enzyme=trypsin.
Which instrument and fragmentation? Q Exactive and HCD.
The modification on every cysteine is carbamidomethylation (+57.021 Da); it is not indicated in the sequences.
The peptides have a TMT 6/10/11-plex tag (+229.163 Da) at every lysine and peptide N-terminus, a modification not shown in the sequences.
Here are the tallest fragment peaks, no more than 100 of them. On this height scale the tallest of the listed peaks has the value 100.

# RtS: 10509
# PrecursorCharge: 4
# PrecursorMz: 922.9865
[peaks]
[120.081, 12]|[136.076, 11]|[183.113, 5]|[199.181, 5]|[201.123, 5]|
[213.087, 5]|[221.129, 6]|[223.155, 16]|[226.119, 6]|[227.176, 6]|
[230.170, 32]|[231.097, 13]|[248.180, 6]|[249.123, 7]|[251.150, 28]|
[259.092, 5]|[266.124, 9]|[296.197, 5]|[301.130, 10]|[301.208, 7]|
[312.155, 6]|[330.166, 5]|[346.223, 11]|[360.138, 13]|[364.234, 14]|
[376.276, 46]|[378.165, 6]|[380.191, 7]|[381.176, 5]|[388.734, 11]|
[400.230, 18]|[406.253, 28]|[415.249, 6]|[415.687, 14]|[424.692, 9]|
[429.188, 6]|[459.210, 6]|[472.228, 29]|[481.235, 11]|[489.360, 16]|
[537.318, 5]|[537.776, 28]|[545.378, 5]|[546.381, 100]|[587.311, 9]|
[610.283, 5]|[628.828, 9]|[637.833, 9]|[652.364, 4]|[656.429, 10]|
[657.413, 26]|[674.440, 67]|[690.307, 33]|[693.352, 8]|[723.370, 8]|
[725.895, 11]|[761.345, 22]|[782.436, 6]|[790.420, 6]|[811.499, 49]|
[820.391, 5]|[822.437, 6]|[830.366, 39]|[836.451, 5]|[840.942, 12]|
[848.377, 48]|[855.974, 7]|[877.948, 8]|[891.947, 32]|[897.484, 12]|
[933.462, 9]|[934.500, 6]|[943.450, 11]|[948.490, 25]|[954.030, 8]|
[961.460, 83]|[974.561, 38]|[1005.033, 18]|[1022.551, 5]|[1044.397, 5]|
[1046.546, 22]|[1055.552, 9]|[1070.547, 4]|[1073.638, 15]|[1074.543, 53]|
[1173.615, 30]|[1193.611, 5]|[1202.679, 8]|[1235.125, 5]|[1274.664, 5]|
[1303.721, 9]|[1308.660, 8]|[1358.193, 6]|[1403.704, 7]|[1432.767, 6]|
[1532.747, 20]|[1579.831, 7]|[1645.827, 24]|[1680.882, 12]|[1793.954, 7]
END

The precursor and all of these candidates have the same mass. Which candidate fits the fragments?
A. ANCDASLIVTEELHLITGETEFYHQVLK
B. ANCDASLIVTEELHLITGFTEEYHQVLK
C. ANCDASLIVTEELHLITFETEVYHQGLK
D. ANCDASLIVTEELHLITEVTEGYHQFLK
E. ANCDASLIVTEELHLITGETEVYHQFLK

Choose C, ANCDASLIVTEELHLITFETEVYHQGLK. Compare the matched b and y ions: 26 for A, 26 for B, 40 for C, 27 for D and 26 for E.

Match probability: 99%
Annotated peaks:
| m/z | ion |
|---|---|
| 120.081 | F immonium |
| 136.076 | Y immonium |
| 183.113 | internal-SL-18 |
| 199.181 | internal-LI-28 |
| 201.123 | internal-SL |
| 213.087 | internal-TE-18 |
| 221.129 | internal-TF-28 |
| 223.155 | internal-LH-28 |
| 227.176 | internal-LI |
| 230.170 | whole tag |
| 231.097 | internal-TE |
| 249.123 | internal-TF |
| 251.150 | internal-LH |
| 259.092 | internal-EE |
| 266.124 | internal-HQ |
| 301.130 | internal-YH |
| 301.208 | b1 |
| 312.155 | internal-VTE-18 |
| 330.166 | internal-VTE |
| 360.138 | internal-TEE |
| 364.234 | internal-LHL |
| 376.276 | y1 |
| 378.165 | internal-TFE |
| 380.191 | internal-ELH |
| 406.253 | y5^2 |
| 415.249 | b2 |
| 429.188 | internal-YHQ |
| 459.210 | internal-VTEE |
| 489.360 | y2 |
| 537.318 | y7^2 |
| 546.381 | y3 |
| 652.364 | y9^2 |
| 656.429 | y4-18 |
| 657.413 | y4-17 |
| 674.440 | y4 |
| 690.307 | b4 |
| 761.345 | b5 |
| 790.420 | y11^2 |
| 811.499 | y5 |
| 830.366 | b6-18 |
| 840.942 | y12^2 |
| 848.377 | b6 |
| 891.947 | b14^2 |
| 897.484 | y13^2 |
| 933.462 | a7 |
| 943.450 | b7-18 |
| 948.490 | b15^2 |
| 954.030 | y14^2 |
| 961.460 | b7 |
| 974.561 | y6 |
| 1005.033 | b16^2 |
| 1022.551 | y15^2 |
| 1046.546 | b17-18^2 |
| 1055.552 | b17^2 |
| 1073.638 | y7 |
| 1074.543 | b8 |
| 1173.615 | b9 |
| 1193.611 | b19^2 |
| 1202.679 | y8 |
| 1235.125 | b20-18^2 |
| 1274.664 | b10 |
| 1303.721 | y9 |
| 1308.660 | b21^2 |
| 1358.193 | b22^2 |
| 1403.704 | b11 |
| 1432.767 | y10 |
| 1532.747 | b12 |
| 1579.831 | y11 |
| 1645.827 | b13 |
| 1680.882 | y12 |
| 1793.954 | y13 |